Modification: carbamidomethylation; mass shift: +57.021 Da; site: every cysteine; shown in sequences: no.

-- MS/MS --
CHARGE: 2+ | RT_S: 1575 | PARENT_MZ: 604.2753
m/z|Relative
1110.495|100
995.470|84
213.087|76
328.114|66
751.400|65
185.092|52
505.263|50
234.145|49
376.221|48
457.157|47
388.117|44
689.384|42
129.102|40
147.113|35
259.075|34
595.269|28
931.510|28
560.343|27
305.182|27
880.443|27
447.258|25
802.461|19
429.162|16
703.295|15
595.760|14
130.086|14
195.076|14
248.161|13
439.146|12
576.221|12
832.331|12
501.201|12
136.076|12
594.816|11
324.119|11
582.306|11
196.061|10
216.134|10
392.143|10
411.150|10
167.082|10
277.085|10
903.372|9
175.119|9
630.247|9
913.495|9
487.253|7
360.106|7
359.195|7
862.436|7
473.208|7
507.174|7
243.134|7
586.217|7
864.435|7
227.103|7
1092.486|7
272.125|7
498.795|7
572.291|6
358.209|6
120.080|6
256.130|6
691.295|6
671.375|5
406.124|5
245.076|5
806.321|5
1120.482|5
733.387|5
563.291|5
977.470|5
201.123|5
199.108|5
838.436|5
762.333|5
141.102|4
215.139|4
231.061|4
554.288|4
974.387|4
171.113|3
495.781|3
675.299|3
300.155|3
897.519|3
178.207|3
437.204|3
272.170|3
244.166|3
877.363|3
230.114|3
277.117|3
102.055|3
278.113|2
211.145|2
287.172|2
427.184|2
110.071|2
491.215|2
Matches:
1) PDDEFVEAASK (0.99)
Chemical formula: C52H78N12O21
Calculated mass: 1206.5404 Da
Bonds covered: 9 of 10
Peptide ends: one end was not made by the enzyme
Annotated peaks: 102.055 (Imm-E); 120.080 (Imm-F); 129.102 (y1-H2O+); 130.086 (y1-NH3+); 147.113 (y1+); 185.092 (a2+); 195.076 (b2-H2O+); 213.087 (b2+); 216.134 (y2-H2O+); 230.114 (AAS internal); 231.061 (DD internal); 234.145 (y2+); 245.076 (DE internal); 272.125 (EAA internal); 277.117 (EF internal); 287.172 (y3-H2O+); 300.155 (VEA internal); 305.182 (y3+); 328.114 (b3+); 358.209 (y4-H2O+); 359.195 (y4-NH3+); 360.106 (DDE internal); 376.221 (y4+); 392.143 (DEF internal); 429.162 (a4+); 439.146 (b4-H2O+); 457.157 (b4+); 487.253 (y5-H2O+); 491.215 (DEFV internal); 505.263 (y5+); 507.174 (DDEF internal); 586.217 (b5-H2O+); 595.269 (precursor-H2O++); 595.760 (precursor-NH3++); 675.299 (a6+); 703.295 (b6+); 733.387 (y7-H2O+); 751.400 (y7+); 832.331 (b7+); 862.436 (y8-H2O+); 880.443 (y8+); 903.372 (b8+); 995.470 (y9+); 1092.486 (y10-H2O+); 1110.495 (y10+)

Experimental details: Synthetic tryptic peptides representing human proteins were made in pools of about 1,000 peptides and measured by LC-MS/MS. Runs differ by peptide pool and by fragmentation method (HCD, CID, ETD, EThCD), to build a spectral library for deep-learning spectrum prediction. The instrument was Orbitrap Fusion ETD, and the fragmentation method was HCD. These are synthetic peptides, not a digest.